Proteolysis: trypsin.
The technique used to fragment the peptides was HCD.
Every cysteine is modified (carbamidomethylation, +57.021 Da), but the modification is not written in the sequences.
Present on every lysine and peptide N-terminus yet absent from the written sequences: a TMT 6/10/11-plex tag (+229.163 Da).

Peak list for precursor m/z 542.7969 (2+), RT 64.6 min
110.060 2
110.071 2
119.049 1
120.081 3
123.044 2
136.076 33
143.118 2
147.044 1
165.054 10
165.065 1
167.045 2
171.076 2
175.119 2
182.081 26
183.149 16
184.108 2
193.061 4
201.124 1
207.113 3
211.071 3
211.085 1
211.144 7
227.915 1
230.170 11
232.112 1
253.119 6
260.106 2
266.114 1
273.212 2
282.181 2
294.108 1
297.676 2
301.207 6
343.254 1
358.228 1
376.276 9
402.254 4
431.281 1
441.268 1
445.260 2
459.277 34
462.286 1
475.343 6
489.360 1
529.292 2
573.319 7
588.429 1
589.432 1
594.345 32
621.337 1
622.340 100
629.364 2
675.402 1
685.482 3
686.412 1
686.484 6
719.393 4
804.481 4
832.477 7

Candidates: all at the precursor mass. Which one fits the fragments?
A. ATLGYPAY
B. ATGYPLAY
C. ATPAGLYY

B

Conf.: 0.99
Ions assigned: 136.076 (Y immonium), 182.081 (y1), 183.149 (PL-CO internal), 211.144 (PL internal), 230.170 (intact tag), 253.119 (y2), 273.212 (a1), 282.181 (PLA internal), 301.207 (b1), 402.254 (b2), 431.281 (a3), 441.268 (b3-H2O), 459.277 (b3), 594.345 (a4), 622.340 (b4), 719.393 (b5), 804.481 (a6), 832.477 (b6)